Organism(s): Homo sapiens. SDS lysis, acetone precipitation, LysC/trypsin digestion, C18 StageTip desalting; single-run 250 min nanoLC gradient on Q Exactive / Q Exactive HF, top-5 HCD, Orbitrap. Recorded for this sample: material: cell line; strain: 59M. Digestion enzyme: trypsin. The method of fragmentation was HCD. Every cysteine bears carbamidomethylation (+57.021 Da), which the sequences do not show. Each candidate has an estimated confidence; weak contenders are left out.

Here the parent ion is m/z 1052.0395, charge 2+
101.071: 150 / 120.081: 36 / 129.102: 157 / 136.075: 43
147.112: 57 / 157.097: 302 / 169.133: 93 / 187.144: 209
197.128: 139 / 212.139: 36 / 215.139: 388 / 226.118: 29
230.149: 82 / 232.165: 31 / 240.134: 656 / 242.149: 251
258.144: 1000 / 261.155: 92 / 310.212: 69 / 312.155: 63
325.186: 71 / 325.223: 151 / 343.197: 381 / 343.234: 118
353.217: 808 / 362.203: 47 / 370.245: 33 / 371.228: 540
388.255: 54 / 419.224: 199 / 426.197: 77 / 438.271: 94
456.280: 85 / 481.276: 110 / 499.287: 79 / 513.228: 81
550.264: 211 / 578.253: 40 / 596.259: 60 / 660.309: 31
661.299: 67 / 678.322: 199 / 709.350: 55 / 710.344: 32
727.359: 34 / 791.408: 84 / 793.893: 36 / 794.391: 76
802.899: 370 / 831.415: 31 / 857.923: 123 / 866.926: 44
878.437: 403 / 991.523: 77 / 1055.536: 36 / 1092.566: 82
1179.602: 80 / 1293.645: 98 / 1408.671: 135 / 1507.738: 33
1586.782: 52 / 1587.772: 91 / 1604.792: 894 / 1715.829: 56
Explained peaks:
101.07: imm. Q
129.10: a1+
147.11: y1+
157.10: b1+
169.13: int. PV-CO
187.14: int. TL-CO
197.13: int. PV
215.14: int. TL
226.12: int. QP
230.15: a2+
240.13: b2-H2O+
242.15: int. LQ
258.14: b2+
261.16: y2+
312.16: int. PVD
325.19: int. QPV
343.20: int. TLQ
343.23: a3+
353.22: b3-H2O+
362.20: y3+
371.23: b3+
419.22: y4+
426.20: int. PVDN
438.27: int. LQPV
481.28: b4-H2O+
499.29: b4+
513.23: int. PVDNS
550.26: y5+
660.31: y6-H2O+
661.30: y6-NH3+
678.32: y6+
791.41: y7+
793.89: y15-H2O++
794.39: y15-NH3++
802.90: y15++
857.92: y16-H2O++
866.93: y16++
878.44: y8+
991.52: y9+
1092.57: y10+
1179.60: y11+
1293.65: y12+
1408.67: y13+
1507.74: y14+
1586.78: y15-H2O+
1587.77: y15-NH3+
1604.79: y15+
1715.83: y16-NH3+
Proposed sequence: (carb)-LTLQPVDNSTISLQMGTNK [0.99]
Elemental formula: C88H151N25O32S; Theoretical neutral mass: 2102.0678 Da; Matched intensity: 92%; Bonds covered: 18 of 18; Stretches of unproven order: none